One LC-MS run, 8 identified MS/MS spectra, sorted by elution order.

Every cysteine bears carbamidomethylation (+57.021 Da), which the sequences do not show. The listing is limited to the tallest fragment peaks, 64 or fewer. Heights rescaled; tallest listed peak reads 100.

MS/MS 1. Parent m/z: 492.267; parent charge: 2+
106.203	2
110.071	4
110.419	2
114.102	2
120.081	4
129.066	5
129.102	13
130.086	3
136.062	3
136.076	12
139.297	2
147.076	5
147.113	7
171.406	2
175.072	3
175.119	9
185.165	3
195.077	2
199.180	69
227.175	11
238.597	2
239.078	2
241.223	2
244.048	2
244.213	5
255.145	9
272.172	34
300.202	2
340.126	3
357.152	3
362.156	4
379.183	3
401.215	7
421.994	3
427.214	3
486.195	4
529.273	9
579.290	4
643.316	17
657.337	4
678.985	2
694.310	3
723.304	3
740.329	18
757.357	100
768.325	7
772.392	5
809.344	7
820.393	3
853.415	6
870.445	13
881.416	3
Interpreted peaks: y1+ (175.119); y2+ (272.172); y3+ (401.215); y4+ (529.273); y5+ (643.316); y6+ (757.357); y6++ (379.183); y7+ (870.445); b2+ (227.175); y2-NH3+ (255.145); y6-NH3+ (740.329); y7-NH3+ (853.415); y7-NH3++ (427.214); a2+ (199.180); int NNQ (357.152); int NNQE (486.195)
Match: LINNQEPR (prob. 99%)
Modifications: none
Monoisotopic mass: 982.5196 Da
Species: Entamoeba histolytica
Order taken from the database: none

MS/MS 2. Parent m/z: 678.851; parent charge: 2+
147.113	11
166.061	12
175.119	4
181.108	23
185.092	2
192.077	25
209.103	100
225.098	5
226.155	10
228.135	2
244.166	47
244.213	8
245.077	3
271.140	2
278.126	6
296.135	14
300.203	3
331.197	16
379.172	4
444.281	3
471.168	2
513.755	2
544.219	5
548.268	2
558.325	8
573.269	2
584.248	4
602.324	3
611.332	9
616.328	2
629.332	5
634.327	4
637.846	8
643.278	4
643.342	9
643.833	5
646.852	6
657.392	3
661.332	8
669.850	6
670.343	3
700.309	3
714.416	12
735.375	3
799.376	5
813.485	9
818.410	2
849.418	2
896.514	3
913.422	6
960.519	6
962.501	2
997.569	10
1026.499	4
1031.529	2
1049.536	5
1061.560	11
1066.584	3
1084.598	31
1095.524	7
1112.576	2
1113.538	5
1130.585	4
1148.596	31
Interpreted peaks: y1+ (147.113); y2+ (244.166); y3+ (331.197); y4+ (444.281); y5+ (558.325); y6+ (657.392); y7+ (714.416); y8+ (813.485); y9+ (960.519); y10+ (1061.560); y11+ (1148.596); b2+ (209.103); b3+ (296.135); b5+ (544.219); b7+ (700.309); b8+ (799.376); b9+ (913.422); b10+ (1026.499); b10++ (513.755); b11+ (1113.538); y2-H2O+ (226.155); y9-CH4SO+ (896.514); y10-CH4SO+ (997.569); y11-CH4SO+ (1084.598); y11-H2O+ (1130.585); y12-H2O++ (634.327); b3-H2O+ (278.126); b4-H2O+ (379.172); b8-CH4SO+ (735.375); b9-CH4SO+ (849.418); b10-CH4SO+ (962.501); b11-CH4SO+ (1049.536); b11-H2O+ (1095.524); b11-H2O++ (548.268); a2+ (181.108); prec-CH4SO++ (646.852); prec-H2O++ (669.850); prec-NH3++ (670.343); int SP (185.092); int HS (225.098); int NL (228.135); int GVN (271.140)
Match: AHSTM(ox)VGVNLSPK (prob. 99%)
Modifications: oxidation on M5
Monoisotopic mass: 1355.6867 Da
Species: Entamoeba histolytica
Order taken from the database: A1-H2

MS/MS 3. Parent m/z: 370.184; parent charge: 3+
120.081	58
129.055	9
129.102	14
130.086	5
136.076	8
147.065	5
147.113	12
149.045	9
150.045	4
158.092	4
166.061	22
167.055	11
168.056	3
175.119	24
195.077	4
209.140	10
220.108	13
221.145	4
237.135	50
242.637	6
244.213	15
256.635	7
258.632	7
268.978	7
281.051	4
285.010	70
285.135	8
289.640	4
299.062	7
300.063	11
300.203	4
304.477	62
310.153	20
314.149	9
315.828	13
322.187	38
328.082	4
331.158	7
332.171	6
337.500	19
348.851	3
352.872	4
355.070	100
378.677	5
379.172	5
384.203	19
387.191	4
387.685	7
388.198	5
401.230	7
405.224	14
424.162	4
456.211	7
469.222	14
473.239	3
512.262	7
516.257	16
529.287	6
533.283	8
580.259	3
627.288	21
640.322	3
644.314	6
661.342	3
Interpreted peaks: y1+ (175.119); y2+ (322.187); y3+ (469.222); b2+ (237.135); b3+ (384.203); b4+ (512.262); b4++ (256.635); b5+ (640.322); y1-NH3+ (158.092); y3-CH4SO+ (405.224); y4-CH4SO+ (533.283); y4-NH3+ (580.259); y5-CH4SO+ (661.342); a2+ (209.140); prec-CH4SO+++ (348.851); imm. F (120.081)
Match: VHFQQM(ox)FR (prob. 99%)
Modifications: oxidation on M6
Monoisotopic mass: 1107.5284 Da
Species: Entamoeba histolytica
Order taken from the database: V1-H2

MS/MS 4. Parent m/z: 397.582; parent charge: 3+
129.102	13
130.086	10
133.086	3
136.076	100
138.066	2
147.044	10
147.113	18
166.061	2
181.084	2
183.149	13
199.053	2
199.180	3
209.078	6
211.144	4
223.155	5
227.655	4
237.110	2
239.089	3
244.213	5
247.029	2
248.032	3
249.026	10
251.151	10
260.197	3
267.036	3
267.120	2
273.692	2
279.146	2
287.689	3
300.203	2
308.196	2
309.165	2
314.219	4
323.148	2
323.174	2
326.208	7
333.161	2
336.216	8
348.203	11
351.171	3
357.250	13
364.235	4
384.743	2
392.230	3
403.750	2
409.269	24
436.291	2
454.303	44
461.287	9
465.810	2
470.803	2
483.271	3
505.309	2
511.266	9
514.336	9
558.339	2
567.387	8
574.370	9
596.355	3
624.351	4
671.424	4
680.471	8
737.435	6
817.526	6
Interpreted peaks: y1+ (147.113); y2+ (260.197); y3+ (357.250); y4+ (454.303); y4++ (227.655); y5+ (567.387); y6+ (680.471); y7+ (817.526); y7++ (409.269); y8++ (465.810); y9++ (514.336); b4+ (511.266); b5+ (624.351); b6+ (737.435); y1-H2O+ (129.102); y1-NH3+ (130.086); y4-H2O+ (436.291); a4+ (483.271); a5+ (596.355); int PL-CO (183.149); int PL (211.144); int LH-CO (223.155); int LH (251.151); int LPP (308.196); int PLH (348.203); int LHI (364.235); int PLHI (461.287); int PLHIL (574.370); int PLHILP (671.424); imm. Y (136.076)
Match: YPLHILPPLK (prob. 99%)
Modifications: none
Monoisotopic mass: 1189.7223 Da
Species: Entamoeba histolytica
Order taken from the database: none

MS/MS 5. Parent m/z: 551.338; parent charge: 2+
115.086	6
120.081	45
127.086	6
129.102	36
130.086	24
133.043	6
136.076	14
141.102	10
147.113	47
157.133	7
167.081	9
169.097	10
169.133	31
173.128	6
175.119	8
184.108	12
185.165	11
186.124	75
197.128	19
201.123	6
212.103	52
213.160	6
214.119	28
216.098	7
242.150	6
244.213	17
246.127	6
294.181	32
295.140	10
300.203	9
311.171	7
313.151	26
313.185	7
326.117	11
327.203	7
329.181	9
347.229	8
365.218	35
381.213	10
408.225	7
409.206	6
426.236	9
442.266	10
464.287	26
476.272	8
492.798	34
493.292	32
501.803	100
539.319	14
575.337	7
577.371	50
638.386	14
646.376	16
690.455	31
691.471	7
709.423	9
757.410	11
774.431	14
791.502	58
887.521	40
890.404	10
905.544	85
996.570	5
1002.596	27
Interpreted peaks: y1+ (147.113); y2+ (294.181); y3+ (365.218); y4+ (464.287); y5+ (577.371); y6+ (690.455); y7+ (791.502); y8+ (905.544); y9+ (1002.596); y9++ (501.803); b2+ (197.128); b3+ (311.171); b6+ (638.386); y1-H2O+ (129.102); y1-NH3+ (130.086); y9-H2O++ (492.798); y9-NH3++ (493.292); a2+ (169.133); int PN-CO (184.108); int LV-CO (185.165); int PN (212.103); int LV (213.160); int NT (216.098); int PNT-H2O (295.140); int PNT (313.151); int NTI (329.181); int PNTI (426.236); int NTIL (442.266); int PNTIL (539.319); imm. F (120.081)
Match: VPNTILVAFK (prob. 99%)
Modifications: none
Monoisotopic mass: 1100.6594 Da
Species: Entamoeba histolytica
Order taken from the database: none
Probable second peptide in the scan: NVLQAVESLK/2 at m/z 550.82, with b2+ (214.119); b3+ (327.203); y3+ (347.229); y4+ (476.272); y5+ (575.337); y6+ (646.376); y7+ (774.431); y8+ (887.521)

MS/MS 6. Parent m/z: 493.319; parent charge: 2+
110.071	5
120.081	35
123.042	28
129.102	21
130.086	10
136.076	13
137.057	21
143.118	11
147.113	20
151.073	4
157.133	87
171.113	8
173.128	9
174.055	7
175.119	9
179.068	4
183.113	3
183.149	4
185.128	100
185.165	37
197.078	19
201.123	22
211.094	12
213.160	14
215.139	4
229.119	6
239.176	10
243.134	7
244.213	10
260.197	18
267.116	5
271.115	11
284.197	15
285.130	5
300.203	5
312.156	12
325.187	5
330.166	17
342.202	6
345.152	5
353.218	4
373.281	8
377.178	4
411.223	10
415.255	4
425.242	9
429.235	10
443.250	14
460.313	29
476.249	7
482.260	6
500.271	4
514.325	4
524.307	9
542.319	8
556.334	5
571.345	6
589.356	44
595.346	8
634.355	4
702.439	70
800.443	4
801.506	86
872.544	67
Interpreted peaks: y1+ (147.113); y2+ (260.197); y3+ (373.281); y4+ (460.313); y5+ (589.356); y6+ (702.439); y7+ (801.506); y8+ (872.544); b2+ (185.128); b3+ (284.197); y1-H2O+ (129.102); y1-NH3+ (130.086); y5-H2O+ (571.345); b6-H2O+ (595.346); a2+ (157.133); int AV-CO (143.118); int AV (171.113); int SL-CO (173.128); int SL-H2O (183.113); int VI-CO (185.165); int SL (201.123); int VI (213.160); int IE-CO (215.139); int IE (243.134); int IES-H2O (312.156); int IES (330.166); int VIE (342.202); int VIES (429.235); int IESL (443.250)
Match: IAVIESLLK (prob. 99%)
Modifications: none
Monoisotopic mass: 984.6219 Da
Species: Entamoeba histolytica
Order taken from the database: none

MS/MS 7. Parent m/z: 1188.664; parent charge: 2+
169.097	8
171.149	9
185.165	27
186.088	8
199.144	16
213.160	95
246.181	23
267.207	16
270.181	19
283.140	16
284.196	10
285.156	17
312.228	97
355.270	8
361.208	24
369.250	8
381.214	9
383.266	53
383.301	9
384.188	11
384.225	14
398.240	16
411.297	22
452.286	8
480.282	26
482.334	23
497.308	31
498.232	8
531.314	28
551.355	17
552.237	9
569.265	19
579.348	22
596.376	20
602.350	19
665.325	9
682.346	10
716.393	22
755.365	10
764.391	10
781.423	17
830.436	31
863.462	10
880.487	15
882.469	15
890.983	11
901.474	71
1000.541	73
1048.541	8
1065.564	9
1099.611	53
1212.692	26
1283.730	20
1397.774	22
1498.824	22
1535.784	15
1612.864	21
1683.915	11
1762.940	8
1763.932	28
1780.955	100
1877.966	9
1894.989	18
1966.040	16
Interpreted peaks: y2+ (246.181); y3+ (361.208); y5+ (531.314); y6+ (602.350); y7+ (716.393); y8+ (830.436); y9+ (901.474); y10+ (1000.541); y11+ (1099.611); y12+ (1212.692); y13+ (1283.730); y14+ (1397.774); y15+ (1498.824); y16+ (1612.864); y17+ (1683.915); y18+ (1780.955); y18++ (890.983); y19+ (1894.989); y20+ (1966.040); b2+ (213.160); b3+ (312.228); b4+ (411.297); b5+ (482.334); b6+ (596.376); y18-H2O+ (1762.940); y18-NH3+ (1763.932); y18-NH3++ (882.469); y19-NH3+ (1877.966); b6-NH3+ (579.348); a2+ (185.165); a4+ (383.301); int PA (169.097); int VV-CO (171.149); int AN (186.088); int VV (199.144); int VVA (270.181); int ANP (283.140); int ALV (284.196); int VAN (285.156); int LVVA (383.266); int PANT (384.188); int VVAN (384.225); int NALV (398.240); int PANTN (498.232); int PANTNA (569.265)
Match: VLVVANPANTNALVVANNAGIDVK (prob. 99%)
Modifications: none
Monoisotopic mass: 2375.3173 Da
Order taken from the database: V1-L2, G20-I21, V23-K24

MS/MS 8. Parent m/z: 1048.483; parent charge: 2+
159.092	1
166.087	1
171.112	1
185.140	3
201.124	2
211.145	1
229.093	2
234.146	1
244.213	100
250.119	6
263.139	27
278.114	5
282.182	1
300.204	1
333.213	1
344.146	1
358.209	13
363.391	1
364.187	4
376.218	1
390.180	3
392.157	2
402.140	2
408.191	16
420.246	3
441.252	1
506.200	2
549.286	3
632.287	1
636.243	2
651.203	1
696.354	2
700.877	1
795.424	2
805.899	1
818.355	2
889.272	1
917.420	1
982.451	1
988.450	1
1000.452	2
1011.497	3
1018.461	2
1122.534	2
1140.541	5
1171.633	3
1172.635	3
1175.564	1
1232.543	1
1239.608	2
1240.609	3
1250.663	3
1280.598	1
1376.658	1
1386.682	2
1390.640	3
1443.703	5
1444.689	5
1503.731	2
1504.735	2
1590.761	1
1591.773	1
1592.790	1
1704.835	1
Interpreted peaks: y2+ (234.146); y3+ (333.213); y4+ (420.246); y5+ (549.286); y6+ (696.354); y7+ (795.424); y9+ (1011.497); y10+ (1140.541); y11+ (1239.608); y12+ (1386.682); y13+ (1443.703); y14+ (1590.761); y15+ (1704.835); b2+ (278.114); b3+ (392.157); b4+ (506.200); y10-H2O+ (1122.534); y17-H2O++ (982.451); b5-NH3+ (636.243); a2+ (250.119); y11+ M+1 (1240.609); y14+ M+1 (1591.773)
Match: NYNNFGFVESEVFESVSK (prob. 99%)
Modifications: none
Monoisotopic mass: 2094.9535 Da
Species: Entamoeba histolytica
Order taken from the database: N1-Y2, S10-E11, S17-K18

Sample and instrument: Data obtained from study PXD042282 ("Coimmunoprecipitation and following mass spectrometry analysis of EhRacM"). The analysed material came from Entamoeba histolytica HM-1:IMSS. Sample conditions: strain: HM-1:IMSS; material: trophozoites; genotype: HA-EhRacM overexpression; treatment: DSP crosslinking; medium: BIS medium; extract: anti-HA co-immunoprecipitation eluate. Cleavage enzyme: trypsin. Measurements were performed with Orbitrap Fusion Lumos as the instrument.